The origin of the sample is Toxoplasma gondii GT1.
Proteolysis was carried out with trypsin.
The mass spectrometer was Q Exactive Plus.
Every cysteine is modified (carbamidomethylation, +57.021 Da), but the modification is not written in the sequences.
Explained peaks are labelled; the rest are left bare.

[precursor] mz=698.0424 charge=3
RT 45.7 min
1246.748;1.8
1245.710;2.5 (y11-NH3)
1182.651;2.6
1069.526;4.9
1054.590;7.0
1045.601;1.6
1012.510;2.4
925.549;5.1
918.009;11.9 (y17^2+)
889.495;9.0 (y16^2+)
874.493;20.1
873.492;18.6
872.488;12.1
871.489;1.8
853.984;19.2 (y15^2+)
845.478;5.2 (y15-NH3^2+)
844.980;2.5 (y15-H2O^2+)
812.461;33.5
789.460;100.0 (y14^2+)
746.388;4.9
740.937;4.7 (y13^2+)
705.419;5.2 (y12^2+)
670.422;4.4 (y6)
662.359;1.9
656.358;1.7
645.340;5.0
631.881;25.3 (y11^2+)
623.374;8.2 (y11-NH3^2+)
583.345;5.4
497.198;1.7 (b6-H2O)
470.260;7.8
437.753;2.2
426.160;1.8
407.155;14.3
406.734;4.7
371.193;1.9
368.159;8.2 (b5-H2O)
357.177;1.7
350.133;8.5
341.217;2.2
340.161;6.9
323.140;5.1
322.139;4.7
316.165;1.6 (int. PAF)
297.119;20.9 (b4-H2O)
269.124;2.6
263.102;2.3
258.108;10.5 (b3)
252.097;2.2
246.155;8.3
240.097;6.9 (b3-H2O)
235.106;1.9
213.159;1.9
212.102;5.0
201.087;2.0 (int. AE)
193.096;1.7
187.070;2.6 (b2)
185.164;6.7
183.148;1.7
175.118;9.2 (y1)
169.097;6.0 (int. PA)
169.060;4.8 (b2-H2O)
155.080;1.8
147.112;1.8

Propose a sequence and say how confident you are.
EGAGAEPAFPPLREPATILR [0.99]

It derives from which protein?
tRNA binding domain-containing protein (TGGT1_223140, S7UK62), residues 62 to 81.